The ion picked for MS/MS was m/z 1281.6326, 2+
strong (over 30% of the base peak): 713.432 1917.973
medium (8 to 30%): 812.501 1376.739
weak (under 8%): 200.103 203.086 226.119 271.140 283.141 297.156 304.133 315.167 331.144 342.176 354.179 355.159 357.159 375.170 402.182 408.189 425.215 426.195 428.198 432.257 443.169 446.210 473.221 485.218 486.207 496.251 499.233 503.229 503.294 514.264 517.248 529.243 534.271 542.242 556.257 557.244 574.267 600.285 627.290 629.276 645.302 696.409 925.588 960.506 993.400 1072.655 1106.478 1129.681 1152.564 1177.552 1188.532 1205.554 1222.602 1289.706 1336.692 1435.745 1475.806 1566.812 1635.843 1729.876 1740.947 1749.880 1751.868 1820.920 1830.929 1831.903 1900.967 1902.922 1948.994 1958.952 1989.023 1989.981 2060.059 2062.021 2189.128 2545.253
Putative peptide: TAMAQAAPANC(cam)VSC(cam)GFLVPLAGSLR, 0.99
PTMs: carbamidomethylation on C11 and carbamidomethylation on C14 | Elemental formula: C109H180N32O33S3 | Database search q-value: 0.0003 | Protein match: DUF3027 domain-containing protein (SRIMR7_16030, A0ABY3Z134) | Residues: 208-232 | Protein's organism: Streptomyces rimosus | Precursor neutral mass: 2561.251 Da
Peak identities: [(432.26, "y4"), (503.29, "y5"), (713.43, "y7"), (812.50, "y8"), (925.59, "y9"), (1072.66, "y10"), (1129.68, "y11"), (1289.71, "y12"), (1376.74, "y13"), (1475.81, "y14"), (1635.84, "y15"), (1749.88, "y16"), (1820.92, "y17"), (1917.97, "y18"), (1989.02, "y19"), (2060.06, "y20"), (304.13, "b3"), (375.17, "b4"), (503.23, "b5"), (574.27, "b6"), (645.30, "b7"), (696.41, "y7-17"), (1222.60, "y24-17^2"), (357.16, "b4-18"), (485.22, "b5-18"), (486.21, "b5-17"), (556.26, "b6-18"), (557.24, "b6-17"), (627.29, "b7-18"), (200.10, "internal AQ"), (203.09, "internal AM"), (271.14, "internal AQA"), (283.14, "internal PAN"), (331.14, "internal MAQ"), (342.18, "internal AQAA"), (354.18, "internal APAN"), (402.18, "internal AMAQ"), (443.17, "internal PANC(cam)"), (542.24, "internal PANC(cam)V"), (629.28, "internal PANC(cam)VS")]

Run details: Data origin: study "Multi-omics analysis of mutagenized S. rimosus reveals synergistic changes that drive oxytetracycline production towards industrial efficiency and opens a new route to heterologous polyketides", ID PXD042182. The sample was sourced from Streptomyces rimosus subsp. rimosus. Conditions of this sample: material: cells. Peptides were generated by digestion with trypsin. Instrument: Q Exactive HF. Note that fragments of known charge are reported as if singly charged.